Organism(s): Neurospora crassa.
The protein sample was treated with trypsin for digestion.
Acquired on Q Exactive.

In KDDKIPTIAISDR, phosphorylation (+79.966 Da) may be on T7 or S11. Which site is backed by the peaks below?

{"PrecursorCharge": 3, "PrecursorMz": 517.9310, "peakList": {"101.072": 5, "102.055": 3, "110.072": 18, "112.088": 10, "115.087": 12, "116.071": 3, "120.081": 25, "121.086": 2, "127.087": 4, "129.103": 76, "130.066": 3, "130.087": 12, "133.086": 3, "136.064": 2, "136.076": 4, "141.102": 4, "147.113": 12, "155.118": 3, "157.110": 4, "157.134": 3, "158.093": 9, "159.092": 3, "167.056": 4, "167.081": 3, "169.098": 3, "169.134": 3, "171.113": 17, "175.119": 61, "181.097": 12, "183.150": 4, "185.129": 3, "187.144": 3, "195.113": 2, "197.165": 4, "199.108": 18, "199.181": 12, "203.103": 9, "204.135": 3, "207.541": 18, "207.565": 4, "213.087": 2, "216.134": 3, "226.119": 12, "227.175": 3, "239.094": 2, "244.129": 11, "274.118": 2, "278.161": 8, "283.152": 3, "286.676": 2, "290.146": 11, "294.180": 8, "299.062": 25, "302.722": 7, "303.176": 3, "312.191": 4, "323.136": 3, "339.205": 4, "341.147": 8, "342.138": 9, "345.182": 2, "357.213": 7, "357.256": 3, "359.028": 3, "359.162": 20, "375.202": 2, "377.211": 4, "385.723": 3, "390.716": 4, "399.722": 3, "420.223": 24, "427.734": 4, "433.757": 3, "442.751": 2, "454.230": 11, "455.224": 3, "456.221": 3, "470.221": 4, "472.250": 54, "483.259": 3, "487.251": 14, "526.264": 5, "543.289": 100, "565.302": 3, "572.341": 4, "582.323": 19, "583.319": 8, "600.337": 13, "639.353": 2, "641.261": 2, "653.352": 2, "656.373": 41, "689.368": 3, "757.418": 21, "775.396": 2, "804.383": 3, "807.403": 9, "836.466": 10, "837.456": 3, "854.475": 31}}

The site turns out to be S11: KDDKIPTIAIS[Phospho]DR. The site that agrees with b7 2+ at 399.722 and y5 at 641.261 is S11 and not T7.

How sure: 0.99
Interpreted peaks: y1 175.119, y2 290.146, y5 641.261, b2 244.129, b4 487.251, b5 600.337, b7 2+ 399.722, y1-H2O 157.110, y1-NH3 158.093, y4-H3PO4 472.250, y5-H3PO4 543.289, y6-H3PO4 656.373, y7-H3PO4 757.418, y8-H3PO4 854.475, b2-H2O 226.119, b3-H2O 341.147, b4-NH3 470.221, b5-H2O 582.323, b7-H2O 2+ 390.716, a2 216.134, a5 572.341, internal IA-CO 157.134, internal PT-CO 171.113, internal PT-H2O 181.097, internal IA 185.129, internal PT 199.108, internal IPT-H2O 294.180, internal IPT 312.191, internal DKI 357.213, imm. R-NH3 112.088